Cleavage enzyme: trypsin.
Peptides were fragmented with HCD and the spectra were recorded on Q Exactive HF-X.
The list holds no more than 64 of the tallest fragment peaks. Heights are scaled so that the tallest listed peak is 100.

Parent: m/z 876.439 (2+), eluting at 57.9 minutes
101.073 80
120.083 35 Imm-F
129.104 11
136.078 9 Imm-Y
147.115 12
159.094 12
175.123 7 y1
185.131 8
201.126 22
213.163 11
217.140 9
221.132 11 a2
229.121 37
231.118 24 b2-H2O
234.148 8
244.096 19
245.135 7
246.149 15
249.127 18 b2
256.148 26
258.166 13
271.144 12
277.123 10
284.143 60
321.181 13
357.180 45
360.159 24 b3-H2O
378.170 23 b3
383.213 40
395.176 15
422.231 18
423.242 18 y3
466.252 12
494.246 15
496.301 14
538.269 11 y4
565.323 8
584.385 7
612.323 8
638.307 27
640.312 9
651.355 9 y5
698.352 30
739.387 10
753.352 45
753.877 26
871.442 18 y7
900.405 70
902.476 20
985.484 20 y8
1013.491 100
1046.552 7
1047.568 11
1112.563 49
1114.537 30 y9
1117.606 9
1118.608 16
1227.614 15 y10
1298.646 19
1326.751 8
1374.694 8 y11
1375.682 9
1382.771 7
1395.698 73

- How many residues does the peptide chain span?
  It has 14 residues.

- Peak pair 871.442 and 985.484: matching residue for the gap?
  The separation is 114.042, consistent with asparagine (N) at residue mass 114.043.

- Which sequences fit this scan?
  FTEFLENGYIDTFR, 90%

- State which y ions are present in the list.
  y1, y3, y4, y5, y7, y8, y9, y10 and y11.

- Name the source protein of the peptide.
  Exodeoxyribonuclease III (RAK27_11395, A0AAW9K0J6, Carnobacterium maltaromaticum), residues 174 to 187.

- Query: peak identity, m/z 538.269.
  Ion y4 is the peak at m/z 538.269: the last 4 residues (DTFR), charge 1+.